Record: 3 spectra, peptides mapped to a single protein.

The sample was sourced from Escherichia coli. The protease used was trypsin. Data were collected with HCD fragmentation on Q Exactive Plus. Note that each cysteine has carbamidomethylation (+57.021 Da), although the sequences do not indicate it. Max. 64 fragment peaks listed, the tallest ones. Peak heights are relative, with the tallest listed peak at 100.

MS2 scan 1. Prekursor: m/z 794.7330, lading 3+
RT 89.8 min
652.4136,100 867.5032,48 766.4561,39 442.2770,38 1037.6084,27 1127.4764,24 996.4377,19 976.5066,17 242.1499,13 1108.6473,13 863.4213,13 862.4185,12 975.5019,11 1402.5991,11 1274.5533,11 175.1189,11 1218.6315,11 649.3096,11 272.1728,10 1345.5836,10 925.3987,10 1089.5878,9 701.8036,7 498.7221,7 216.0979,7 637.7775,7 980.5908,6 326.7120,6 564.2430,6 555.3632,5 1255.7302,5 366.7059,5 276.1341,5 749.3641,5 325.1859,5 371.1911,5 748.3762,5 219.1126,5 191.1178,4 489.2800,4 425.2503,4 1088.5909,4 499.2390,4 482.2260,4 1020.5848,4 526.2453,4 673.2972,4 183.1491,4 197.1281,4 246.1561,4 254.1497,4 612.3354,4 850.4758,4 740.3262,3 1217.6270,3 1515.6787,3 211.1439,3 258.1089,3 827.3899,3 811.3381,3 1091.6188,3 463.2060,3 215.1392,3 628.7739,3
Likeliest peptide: ASSIEHDGQAMFAGLTNPLPVAR
Reliability: 99%
Assigned peaks:
652.4136,100 [y6] 867.5032,48 [y8] 766.4561,39 [y7] 442.2770,38 [y4] 1037.6084,27 [y10] 1127.4764,24 [b11] 996.4377,19 [b10] 976.5066,17 [n/a] 242.1499,13 [int(AGL)] 1108.6473,13 [y11] 863.4213,13 [n/a] 862.4185,12 [n/a] 975.5019,11 [n/a] 1402.5991,11 [b14] 1274.5533,11 [b12] 175.1189,11 [y1] 1218.6315,11 [n/a] 649.3096,11 [n/a] 272.1728,10 [n/a] 1345.5836,10 [b13] 925.3987,10 [b9] 1089.5878,9 [n/a] 701.8036,7 [b14^2+] 498.7221,7 [b10^2+] 216.0979,7 [int(TN)] 637.7775,7 [b12^2+] 980.5908,6 [y9] 326.7120,6 [y6^2+] 564.2430,6 [b11^2+] 555.3632,5 [y5] 1255.7302,5 [n/a] 366.7059,5 [n/a] 276.1341,5 [int(FAG)] 749.3641,5 [n/a] 325.1859,5 [int(NPL)] 371.1911,5 [n/a] 748.3762,5 [n/a] 219.1126,5 [int(FA)] 191.1178,4 [int(FA-CO)] 489.2800,4 [n/a] 425.2503,4 [y4-NH3] 1088.5909,4 [n/a] 499.2390,4 [n/a] 482.2260,4 [n/a] 1020.5848,4 [y10-NH3] 526.2453,4 [n/a] 673.2972,4 [b13^2+] 183.1491,4 [int(PL-CO)] 197.1281,4 [int(PV)] 246.1561,4 [y2] 254.1497,4 [n/a] 612.3354,4 [n/a] 850.4758,4 [y8-NH3] 740.3262,3 [b7] 1217.6270,3 [n/a] 1515.6787,3 [b15] 211.1439,3 [int(PL)] 258.1089,3 [n/a] 827.3899,3 [n/a] 811.3381,3 [n/a] 1091.6188,3 [y11-NH3] 463.2060,3 [b9^2+] 215.1392,3 [int(LT)] 628.7739,3 [b12-H2O^2+]

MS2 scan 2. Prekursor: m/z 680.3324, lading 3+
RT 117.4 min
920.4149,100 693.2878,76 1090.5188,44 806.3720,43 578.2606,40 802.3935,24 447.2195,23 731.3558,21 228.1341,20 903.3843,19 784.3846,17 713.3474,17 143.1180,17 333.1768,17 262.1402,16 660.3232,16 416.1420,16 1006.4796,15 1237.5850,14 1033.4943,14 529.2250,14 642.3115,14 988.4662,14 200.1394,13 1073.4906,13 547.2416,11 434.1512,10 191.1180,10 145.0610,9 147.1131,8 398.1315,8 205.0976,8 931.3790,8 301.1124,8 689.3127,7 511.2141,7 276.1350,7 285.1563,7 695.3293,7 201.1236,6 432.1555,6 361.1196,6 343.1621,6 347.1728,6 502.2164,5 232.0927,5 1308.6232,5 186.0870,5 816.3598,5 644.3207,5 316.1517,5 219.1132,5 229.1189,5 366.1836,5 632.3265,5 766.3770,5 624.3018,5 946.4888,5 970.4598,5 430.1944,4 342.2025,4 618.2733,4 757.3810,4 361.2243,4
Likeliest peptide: SGSSDLLAAFGINLDMNADK
Reliability: 99%
Assigned peaks:
920.4149,100 [y8] 693.2878,76 [y6] 1090.5188,44 [y10] 806.3720,43 [y7] 578.2606,40 [y5] 802.3935,24 [b9] 447.2195,23 [y4] 731.3558,21 [b8] 228.1341,20 [int(IN)] 903.3843,19 [y8-NH3] 784.3846,17 [b9-H2O] 713.3474,17 [b8-H2O] 143.1180,17 [n/a] 333.1768,17 [y3] 262.1402,16 [y2] 660.3232,16 [b7] 416.1420,16 [b5-H2O] 1006.4796,15 [b11] 1237.5850,14 [y11] 1033.4943,14 [y9] 529.2250,14 [b6-H2O] 642.3115,14 [b7-H2O] 988.4662,14 [b11-H2O] 200.1394,13 [int(IN-CO)] 1073.4906,13 [y10-NH3] 547.2416,11 [n/a] 434.1512,10 [b5] 191.1180,10 [int(AF-CO)] 145.0610,9 [b2] 147.1131,8 [y1] 398.1315,8 [n/a] 205.0976,8 [int(FG)] 931.3790,8 [n/a] 301.1124,8 [b4-H2O] 689.3127,7 [n/a] 511.2141,7 [n/a] 276.1350,7 [int(AFG)] 285.1563,7 [int(GIN)] 695.3293,7 [n/a] 201.1236,6 [int(DL-CO)] 432.1555,6 [int(DMNA)] 361.1196,6 [int(DMN)] 343.1621,6 [int(NLD)] 347.1728,6 [int(AAFG)] 502.2164,5 [n/a] 232.0927,5 [b3] 1308.6232,5 [y12] 186.0870,5 [int(NA)] 816.3598,5 [n/a] 644.3207,5 [n/a] 316.1517,5 [y3-NH3] 219.1132,5 [int(AF)] 229.1189,5 [int(DL)] 366.1836,5 [n/a] 632.3265,5 [a7] 766.3770,5 [n/a] 624.3018,5 [n/a] 946.4888,5 [n/a] 970.4598,5 [n/a] 430.1944,4 [y4-NH3] 342.2025,4 [int(DLL)] 618.2733,4 [n/a] 757.3810,4 [n/a] 361.2243,4 [n/a]

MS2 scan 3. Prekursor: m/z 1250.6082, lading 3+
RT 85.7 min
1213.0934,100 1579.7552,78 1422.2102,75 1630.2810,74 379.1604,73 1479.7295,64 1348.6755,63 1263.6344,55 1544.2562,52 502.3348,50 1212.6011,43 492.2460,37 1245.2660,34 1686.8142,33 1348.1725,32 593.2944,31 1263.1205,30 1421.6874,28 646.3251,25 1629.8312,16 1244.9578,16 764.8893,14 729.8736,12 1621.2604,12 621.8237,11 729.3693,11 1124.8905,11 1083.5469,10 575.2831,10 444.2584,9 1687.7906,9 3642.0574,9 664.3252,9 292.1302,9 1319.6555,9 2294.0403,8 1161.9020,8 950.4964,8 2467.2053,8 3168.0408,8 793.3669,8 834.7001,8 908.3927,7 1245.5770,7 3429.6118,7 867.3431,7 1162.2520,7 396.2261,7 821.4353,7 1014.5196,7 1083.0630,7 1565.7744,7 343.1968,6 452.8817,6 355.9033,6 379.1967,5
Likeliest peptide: SYQLTAEDFGLTPYHQEQLAGGTPEENRDILTR
Reliability: 99%
Assigned peaks:
1213.0934,100 [y21^2+ M+1] 1579.7552,78 [n/a] 1422.2102,75 [n/a] 1630.2810,74 [n/a] 379.1604,73 [b3] 1479.7295,64 [n/a] 1348.6755,63 [y24^2+ M+1] 1263.6344,55 [n/a] 1544.2562,52 [n/a] 502.3348,50 [y4] 1212.6011,43 [y21^2+] 492.2460,37 [b4] 1245.2660,34 [n/a] 1686.8142,33 [n/a] 1348.1725,32 [y24^2+] 593.2944,31 [b5] 1263.1205,30 [y22^2+] 1421.6874,28 [y25^2+] 646.3251,25 [b6-H2O] 1629.8312,16 [n/a] 1244.9578,16 [n/a] 764.8893,14 [y14^2+] 729.8736,12 [y13^2+ M+1] 1621.2604,12 [y29-NH3^2+] 621.8237,11 [y10^2+] 729.3693,11 [y13^2+] 1124.8905,11 [n/a] 1083.5469,10 [n/a] 575.2831,10 [b5-H2O] 444.2584,9 [y7^2+] 1687.7906,9 [n/a] 3642.0574,9 [n/a] 664.3252,9 [b6] 292.1302,9 [n/a] 1319.6555,9 [y23^2+] 2294.0403,8 [n/a] 1161.9020,8 [n/a] 950.4964,8 [n/a] 2467.2053,8 [n/a] 3168.0408,8 [n/a] 793.3669,8 [b7] 834.7001,8 [n/a] 908.3927,7 [b8] 1245.5770,7 [b23-H2O^2+] 3429.6118,7 [n/a] 867.3431,7 [n/a] 1162.2520,7 [n/a] 396.2261,7 [n/a] 821.4353,7 [y15^2+] 1014.5196,7 [n/a] 1083.0630,7 [n/a] 1565.7744,7 [n/a] 343.1968,6 [int(QLT)] 452.8817,6 [n/a] 355.9033,6 [n/a] 379.1967,5 [n/a]

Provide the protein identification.
Bifunctional protein TrpGD (trpGD, P00904).

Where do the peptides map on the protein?
ASSIEHDGQAMFAGLTNPLPVAR (109-131), SGSSDLLAAFGINLDMNADK (316-335), SYQLTAEDFGLTPYHQEQLAGGTPEENRDILTR (442-474).

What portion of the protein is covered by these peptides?
A total of 76 of 531 residues (14%).